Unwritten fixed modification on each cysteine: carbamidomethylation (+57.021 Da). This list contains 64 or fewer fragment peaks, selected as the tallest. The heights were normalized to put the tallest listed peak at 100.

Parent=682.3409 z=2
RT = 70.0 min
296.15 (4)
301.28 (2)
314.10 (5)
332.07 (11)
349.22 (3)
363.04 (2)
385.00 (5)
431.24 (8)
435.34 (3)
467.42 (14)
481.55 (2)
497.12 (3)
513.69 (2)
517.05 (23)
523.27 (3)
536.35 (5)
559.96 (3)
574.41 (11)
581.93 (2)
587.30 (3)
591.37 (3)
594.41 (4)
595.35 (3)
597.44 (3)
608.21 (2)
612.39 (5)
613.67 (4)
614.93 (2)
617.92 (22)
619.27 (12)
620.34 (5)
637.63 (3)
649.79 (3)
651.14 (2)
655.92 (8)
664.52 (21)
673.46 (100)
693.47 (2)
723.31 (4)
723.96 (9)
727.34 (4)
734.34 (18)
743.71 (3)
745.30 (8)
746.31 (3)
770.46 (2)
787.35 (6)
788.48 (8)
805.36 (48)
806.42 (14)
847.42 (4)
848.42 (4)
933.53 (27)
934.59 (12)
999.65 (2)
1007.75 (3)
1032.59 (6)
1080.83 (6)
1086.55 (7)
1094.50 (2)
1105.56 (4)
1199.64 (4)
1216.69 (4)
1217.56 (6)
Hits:
1. ESDVKADTSGNLK - 0.99
Modified residues: none
Elemental formula: C55H94N16O24
Calculated mass: 1362.6627 Da
Matched intensity: 66%
Cleavages seen: 7 of 12
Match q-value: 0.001
Precursor neutral mass: 1362.667 Da
Peptide ends: one end was not made by the enzyme
Stretches of unproven order: T8-K13
Peak annotations:
296.15 (4) [unknown]
301.28 (2) [unknown]
314.10 (5) [b3-H2O]
332.07 (11) [b3]
349.22 (3) [unknown]
363.04 (2) [unknown]
385.00 (5) [unknown]
431.24 (8) [unknown]
435.34 (3) [unknown]
467.42 (14) [y9²⁺ or b9²⁺]
481.55 (2) [unknown]
497.12 (3) [unknown]
513.69 (2) [unknown]
517.05 (23) [y10²⁺]
523.27 (3) [unknown]
536.35 (5) [unknown]
559.96 (3) [unknown]
574.41 (11) [y11²⁺]
581.93 (2) [unknown]
587.30 (3) [unknown]
591.37 (3) [unknown]
594.41 (4) [unknown]
595.35 (3) [unknown]
597.44 (3) [unknown]
608.21 (2) [unknown]
612.39 (5) [unknown]
613.67 (4) [unknown]
614.93 (2) [unknown]
617.92 (22) [y12²⁺]
619.27 (12) [y6]
620.34 (5) [y6 M+1]
637.63 (3) [unknown]
649.79 (3) [unknown]
651.14 (2) [unknown]
655.92 (8) [unknown]
664.52 (21) [unknown]
673.46 (100) [p-H2O²⁺]
693.47 (2) [unknown]
723.31 (4) [unknown]
723.96 (9) [unknown]
727.34 (4) [b7-H2O]
734.34 (18) [y7]
743.71 (3) [unknown]
745.30 (8) [b7]
746.31 (3) [b7 M+1]
770.46 (2) [unknown]
787.35 (6) [y8-H2O]
788.48 (8) [unknown]
805.36 (48) [y8]
806.42 (14) [y8 M+1]
847.42 (4) [unknown]
848.42 (4) [unknown]
933.53 (27) [y9]
934.59 (12) [y9 M+1]
999.65 (2) [unknown]
1007.75 (3) [unknown]
1032.59 (6) [y10]
1080.83 (6) [unknown]
1086.55 (7) [unknown]
1094.50 (2) [unknown]
1105.56 (4) [unknown]
1199.64 (4) [unknown]
1216.69 (4) [y12-H2O]
1217.56 (6) [unknown]

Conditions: Source species: Canis lupus familiaris. Sample conditions: strain: MDCK; material: extracellular vesicles from conditioned medium; medium: MEM with 5% exosome-depleted FBS; extract: ultracentrifugation pellet, tryptic digest. Digest: trypsin. Mass spectrometer used: LTQ Orbitrap Elite. Fragments were measured at unit resolution, so match them within 0.5 m/z.